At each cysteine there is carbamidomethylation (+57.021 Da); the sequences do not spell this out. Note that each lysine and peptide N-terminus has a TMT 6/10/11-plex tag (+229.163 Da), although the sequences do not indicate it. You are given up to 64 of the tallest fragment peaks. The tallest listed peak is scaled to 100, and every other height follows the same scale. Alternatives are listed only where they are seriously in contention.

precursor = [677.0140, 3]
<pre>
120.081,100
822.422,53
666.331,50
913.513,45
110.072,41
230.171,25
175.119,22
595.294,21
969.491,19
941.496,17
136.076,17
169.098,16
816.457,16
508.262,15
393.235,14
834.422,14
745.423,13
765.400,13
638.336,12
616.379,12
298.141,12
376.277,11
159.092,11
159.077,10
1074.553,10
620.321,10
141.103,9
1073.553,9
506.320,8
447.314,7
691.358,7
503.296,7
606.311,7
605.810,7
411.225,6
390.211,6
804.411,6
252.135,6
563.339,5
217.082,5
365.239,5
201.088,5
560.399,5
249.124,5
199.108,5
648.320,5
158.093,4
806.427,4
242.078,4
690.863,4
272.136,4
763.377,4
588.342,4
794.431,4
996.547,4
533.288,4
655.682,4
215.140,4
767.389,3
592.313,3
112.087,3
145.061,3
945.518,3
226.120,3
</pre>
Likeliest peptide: YLGDSGFM[Oxidation]PAELLTNR
Est. probability: 0.99
Mods: oxidation on M8; Elemental formula: C87[13C]4H142N21[15N]O28S; Error: +0.6 ppm; Matched intensity: 61%; Bonds covered: 13 of 15; Organism: Drosophila melanogaster; Precursor neutral mass: 2028.020 Da; Order not fixed by the main ion series: D4-S5, T14-N15
Fragment ions: y1 = 175.12, y3 = 390.21, y4 = 503.30, y5 = 616.38, y6 = 745.42, y7 = 816.46, y8 = 913.51, b1 = 393.24, b2 = 506.32, b3 = 563.34, b5 = 765.40, b6 = 822.42, b7 = 969.49, y1-NH3 = 158.09, y2-NH3 = 272.14, y9-CH4SO = 996.55, b6-H2O = 804.41, a1 = 365.24, a6 = 794.43, a7 = 941.50, parent-CH4SO+++ = 655.68, internal PA-CO = 141.10, internal SG = 145.06, internal PA = 169.10, internal AE = 201.09, internal LT = 215.14, internal PAE = 298.14, internal PAEL = 411.23, immonium R-NH3 = 112.09, immonium F = 120.08, immonium Y = 136.08, intact tag = 230.17

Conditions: Organism(s): Drosophila melanogaster. Sample details: extract: iPOND streptavidin pull-down of EdU-labelled nascent chromatin; multiplexed conditions: EdU pulse and thymidine chase replicates. The enzyme used for digestion was trypsin. Fragmentation mode: HCD.